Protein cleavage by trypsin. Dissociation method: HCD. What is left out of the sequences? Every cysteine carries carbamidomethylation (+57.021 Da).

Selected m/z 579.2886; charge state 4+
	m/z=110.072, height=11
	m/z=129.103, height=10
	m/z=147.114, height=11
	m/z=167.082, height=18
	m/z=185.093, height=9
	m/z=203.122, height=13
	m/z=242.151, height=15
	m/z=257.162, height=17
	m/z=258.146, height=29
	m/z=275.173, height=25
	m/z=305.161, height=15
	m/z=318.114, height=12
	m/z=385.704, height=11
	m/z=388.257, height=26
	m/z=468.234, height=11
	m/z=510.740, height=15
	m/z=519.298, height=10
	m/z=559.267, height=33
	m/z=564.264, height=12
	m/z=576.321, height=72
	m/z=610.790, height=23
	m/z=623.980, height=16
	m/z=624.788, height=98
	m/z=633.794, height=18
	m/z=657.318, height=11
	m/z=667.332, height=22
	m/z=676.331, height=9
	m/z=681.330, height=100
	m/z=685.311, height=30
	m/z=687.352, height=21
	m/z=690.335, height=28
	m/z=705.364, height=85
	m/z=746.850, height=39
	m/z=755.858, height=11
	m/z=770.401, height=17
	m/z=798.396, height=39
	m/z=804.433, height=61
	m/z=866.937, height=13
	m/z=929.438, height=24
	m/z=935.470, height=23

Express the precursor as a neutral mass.
Mass (neutral) 2313.125 Da, computed as (m/z − 1.00728) × 4.

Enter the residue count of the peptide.
Length: 21 residues.

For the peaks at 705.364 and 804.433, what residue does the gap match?
The spacing of 99.069 matches valine (V), whose residue mass is 99.068.

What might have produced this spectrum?
#1 EMLAHGGGREPMLMVEGMLQK - confident

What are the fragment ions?
y1 147.11 | y2 275.17 | y3 388.26 | y4 519.30 | y5 576.32 | y6 705.36 | y7 804.43 | y8 935.47 | y16++ 866.94 | y17+++ 623.98 | b12++ 633.79 | b13++ 690.34 | b14++ 755.86 | y1-H2O 129.10 | y2-H2O 257.16 | y2-NH3 258.15 | y6-H2O 687.35 | b5-H2O 564.26 | b10-H2O++ 510.74 | b11-H2O++ 559.27 | b12-H2O++ 624.79 | b13-H2O++ 681.33 | b14-H2O++ 746.85 | int LQ 242.15 | int EGM 318.11 | Imm-H 110.07

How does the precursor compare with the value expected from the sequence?
Theoretical m/z 579.2848; mass error +6.5 ppm.